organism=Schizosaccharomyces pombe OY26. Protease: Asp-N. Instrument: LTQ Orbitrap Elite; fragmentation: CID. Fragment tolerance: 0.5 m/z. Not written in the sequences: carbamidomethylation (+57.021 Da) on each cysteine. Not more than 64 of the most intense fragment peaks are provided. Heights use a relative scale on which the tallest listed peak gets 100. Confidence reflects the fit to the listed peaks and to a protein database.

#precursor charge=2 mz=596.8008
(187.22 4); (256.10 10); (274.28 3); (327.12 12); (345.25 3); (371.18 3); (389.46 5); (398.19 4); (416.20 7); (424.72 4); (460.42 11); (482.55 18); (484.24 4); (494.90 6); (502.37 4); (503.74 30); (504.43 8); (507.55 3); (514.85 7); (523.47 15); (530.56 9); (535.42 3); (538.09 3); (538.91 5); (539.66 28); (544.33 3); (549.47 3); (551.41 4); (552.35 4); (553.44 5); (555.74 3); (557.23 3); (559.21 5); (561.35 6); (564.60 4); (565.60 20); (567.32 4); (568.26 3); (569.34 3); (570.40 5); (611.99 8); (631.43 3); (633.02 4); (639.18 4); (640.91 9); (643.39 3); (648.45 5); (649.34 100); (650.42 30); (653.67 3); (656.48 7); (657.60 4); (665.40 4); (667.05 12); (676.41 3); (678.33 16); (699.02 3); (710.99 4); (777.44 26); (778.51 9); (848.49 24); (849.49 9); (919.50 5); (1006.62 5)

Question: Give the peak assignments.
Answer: 649.34 = y5+, 503.74 = y9++, 650.42 = y5+ isotope, 539.66 = y10++, 777.44 = y6+, 848.49 = y7+, 327.12 = b4-H2O+, 460.42 = y8++, 256.10 = b3-H2O+, 778.51 = y6+ isotope, 849.49 = y7+ isotope, 416.20 = b5+, 919.50 = y8+, 1006.62 = y9+, 398.19 = b5-H2O+, 424.72 = y7++, 187.22 = b2+, 544.33 = b6+, 345.25 = b4+, 631.43 = y5-H2O+

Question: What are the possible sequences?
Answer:
* DASAAKPRTEF, probability 99%

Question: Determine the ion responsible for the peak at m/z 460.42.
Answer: What appears at m/z 460.42 is y8++, namely the last 8 residues (AAKPRTEF), charge 2+.